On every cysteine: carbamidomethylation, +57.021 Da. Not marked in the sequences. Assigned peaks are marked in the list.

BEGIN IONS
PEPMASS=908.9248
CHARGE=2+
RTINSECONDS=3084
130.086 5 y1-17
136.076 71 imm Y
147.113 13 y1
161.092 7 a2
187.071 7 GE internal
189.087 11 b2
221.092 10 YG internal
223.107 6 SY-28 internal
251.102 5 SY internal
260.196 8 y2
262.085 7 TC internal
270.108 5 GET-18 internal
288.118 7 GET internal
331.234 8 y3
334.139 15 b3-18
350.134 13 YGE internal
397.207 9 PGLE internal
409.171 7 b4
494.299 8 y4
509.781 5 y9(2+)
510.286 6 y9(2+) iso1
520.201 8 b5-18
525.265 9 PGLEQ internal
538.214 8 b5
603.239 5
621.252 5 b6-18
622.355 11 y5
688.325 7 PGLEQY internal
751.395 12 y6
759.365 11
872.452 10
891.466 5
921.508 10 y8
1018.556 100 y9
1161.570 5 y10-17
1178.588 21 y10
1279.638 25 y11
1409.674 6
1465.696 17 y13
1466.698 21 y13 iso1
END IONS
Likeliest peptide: TSYGETCPGLEQYAIK
Probability: 0.99
Runners-up: none close
Modifications: only the fixed ones
Molecular formula: C79H121N19O28S
Calculated monoisotopic mass: 1815.8349 Da
Error: +0.1 ppm
Source protein: T-complex protein 1 subunit theta (CCT8, P50990)
Location: 424-439
Protein's organism: Homo sapiens
Precursor neutral mass: 1815.835 Da
Order not shown by the fragments: T1-S2, G9-L10

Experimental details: Species: Homo sapiens. Sample conditions: strain: HCA2-hTert; material: primary fibroblasts; genotype: wild type; treatment: heavy SILAC labeling (13C6 Arg, 13C6 Lys); time: 4 days of labeling; medium: SILAC MEM with 15% dialyzed FBS; setting: confluent quiescent culture; fraction: 4. The spectra were recorded with HCD fragmentation.